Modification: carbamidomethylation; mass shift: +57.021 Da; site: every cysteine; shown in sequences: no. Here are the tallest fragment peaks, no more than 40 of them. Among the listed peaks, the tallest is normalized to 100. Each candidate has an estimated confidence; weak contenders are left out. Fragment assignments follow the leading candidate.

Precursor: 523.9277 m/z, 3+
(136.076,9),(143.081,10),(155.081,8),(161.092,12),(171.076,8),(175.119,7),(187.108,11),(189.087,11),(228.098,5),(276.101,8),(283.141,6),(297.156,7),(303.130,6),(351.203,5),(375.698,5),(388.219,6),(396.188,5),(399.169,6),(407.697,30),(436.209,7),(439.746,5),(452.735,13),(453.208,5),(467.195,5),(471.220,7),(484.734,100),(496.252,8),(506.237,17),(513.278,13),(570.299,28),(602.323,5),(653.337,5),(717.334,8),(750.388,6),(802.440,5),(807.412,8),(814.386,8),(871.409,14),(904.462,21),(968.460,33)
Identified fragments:
484.734  y10++
968.460  y10
407.697  y8++
570.299  y6
904.462  y10-CH4SO
871.409  y9
513.278  y5
452.735  y10-CH4SO++
161.092  a2
189.087  b2
187.108  SV internal
171.076  b2-H2O
807.412  y9-CH4SO
155.081  PG internal
717.334  y7
496.252  y5-NH3
814.386  y8
436.209  y9++
175.119  y1
399.169  PGPM(ox) internal
750.388  y8-CH4SO
303.130  b4
375.698  y8-CH4SO++
653.337  y7-CH4SO
228.098  b3-H2O
351.203  VPGP internal
Peptide: STGGISVPGPM(ox)GPSGPR
Estimated confidence: 99%
Mods: oxidation on M11
Formula: C65H108N20O23S
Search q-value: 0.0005
Species: Homo sapiens
Observed mass: 1568.761 Da
Order not fixed by the main ion series: S1-T2, I5-V7, P13-P16

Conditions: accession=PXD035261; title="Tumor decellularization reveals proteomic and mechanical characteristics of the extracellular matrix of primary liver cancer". The biological material was derived from Homo sapiens. Peptides were produced with trypsin as the protease. These are HCD spectra acquired on Orbitrap Fusion Lumos.